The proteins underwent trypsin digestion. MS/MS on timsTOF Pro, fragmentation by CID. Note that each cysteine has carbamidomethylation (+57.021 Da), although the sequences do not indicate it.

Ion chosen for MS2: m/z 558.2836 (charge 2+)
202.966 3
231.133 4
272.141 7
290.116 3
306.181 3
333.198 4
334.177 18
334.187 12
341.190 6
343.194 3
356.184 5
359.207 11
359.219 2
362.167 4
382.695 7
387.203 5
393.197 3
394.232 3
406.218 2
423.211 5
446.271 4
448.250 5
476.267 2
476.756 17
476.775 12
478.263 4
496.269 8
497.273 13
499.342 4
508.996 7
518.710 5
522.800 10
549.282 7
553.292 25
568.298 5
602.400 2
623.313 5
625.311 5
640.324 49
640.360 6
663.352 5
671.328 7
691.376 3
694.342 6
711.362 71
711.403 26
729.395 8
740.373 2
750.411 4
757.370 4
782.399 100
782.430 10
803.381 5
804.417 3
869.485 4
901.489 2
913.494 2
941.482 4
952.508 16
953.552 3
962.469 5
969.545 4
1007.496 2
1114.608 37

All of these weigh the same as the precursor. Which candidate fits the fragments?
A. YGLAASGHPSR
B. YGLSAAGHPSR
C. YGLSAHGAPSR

Select A (YGLAASGHPSR).

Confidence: almost certain
Peak annotations: 306.181: a(3); 334.177: b(3); 356.184: y(7)²⁺; 359.207: y(3); 382.695: y(8)-H2O²⁺; 387.203: b(4)-H2O; 448.250: y(9)²⁺; 476.756: y(10)²⁺; 478.263: y(4)-H2O; 496.269: y(4); 549.282: precursor-H2O²⁺; 553.292: y(5); 640.324: y(6); 711.362: y(7); 757.370: b(8); 782.399: y(8); 952.508: y(10)